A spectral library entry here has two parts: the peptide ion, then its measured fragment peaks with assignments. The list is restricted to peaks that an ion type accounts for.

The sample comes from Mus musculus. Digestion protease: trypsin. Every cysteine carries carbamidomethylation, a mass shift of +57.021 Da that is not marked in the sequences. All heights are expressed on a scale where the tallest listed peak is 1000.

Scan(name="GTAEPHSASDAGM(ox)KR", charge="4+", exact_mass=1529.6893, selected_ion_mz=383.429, peak_mz=[102.06,110.07,131.08,141.07,159.08,175.12,212.10,257.66,289.66,359.17,386.25,390.69,391.52,437.72,443.27,469.72,506.25,507.27,514.31,529.25,538.25,586.78,595.25,780.36,874.44,938.43], relInt=[287,856,968,277,631,689,214,824,1000,297,151,157,743,227,291,355,207,298,166,169,412,355,319,145,183,220], ion=["imm. E","imm. H","a2","b2-H2O","b2","y1","b3-H2O","y5-CH4SO++","y5++","y10+++","y3-CH4SO","y7++","y11+++","y9-CH4SO++","y4-CH4SO","y9++","y10-CH4SO++","y4","y5-CH4SO","y10-H2O++","y10++","y11++","PHSASD internal","y7","y9-CH4SO","y9"])
How sure: 99%

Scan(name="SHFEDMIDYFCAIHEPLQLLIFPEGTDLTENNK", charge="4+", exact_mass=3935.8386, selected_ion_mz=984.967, peak_mz=[101.07,110.07,120.08,129.10,136.08,147.11,199.11,225.10,227.10,227.17,242.15,261.16,284.12,339.20,372.17,375.20,452.29,500.20,501.21,504.24,600.28,605.29,609.28,616.23,682.82,718.38,747.27,783.02,833.40,860.36,883.87,934.44,948.39,975.38,991.47,996.91,1053.46,1103.49,1117.49,1120.51,1138.45,1165.51,1174.03,1199.55,1200.54,1217.56,1230.58,1285.51,1287.12,1364.63,1477.70,1629.67,1895.77], relInt=[99,49,330,81,129,45,75,221,111,53,44,65,47,114,123,86,43,85,94,56,57,185,500,86,171,188,134,57,104,125,56,70,329,182,254,70,289,96,788,124,116,49,475,99,127,1000,178,60,58,269,76,47,42], ion=["imm. Q","imm. H","imm. F","y1-H2O","imm. Y","y1","EP-CO internal","b2","EP internal","LL internal","LQ internal","y2","PEG internal","PLQ internal","b3","y3","PLQL internal","PEGTD internal","b4","y4","y11-H2O++","y5","y11++","b5","y12++","y6","b6","b19+++","y7","b7","b14++","y8","b15++","b8","y9","b16++","b17++","y10-NH3","b18++","y10","b9","b19-NH3++","b19++","y11-H2O","y11-NH3","y11","b20++","b10","b21++","y12","y13","b13","b15"])
How sure: 99%

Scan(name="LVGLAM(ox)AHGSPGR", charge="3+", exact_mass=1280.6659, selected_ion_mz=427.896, peak_mz=[110.07,158.09,175.12,185.16,213.16,232.14,242.15,305.66,382.70,396.21,414.69,418.21,450.21,473.25,503.26,535.26,610.31,681.34], relInt=[856,187,783,725,157,139,142,156,167,1000,99,200,178,445,387,357,323,270], ion=["imm. H","y1-NH3","y1","a2","b2","y2","GLA internal","y6++","y8-CH4SO++","b8-H2O++","y8++","y9-CH4SO++","y9++","y5","y11-CH4SO++","y11++","y6","y7"])
How sure: 99%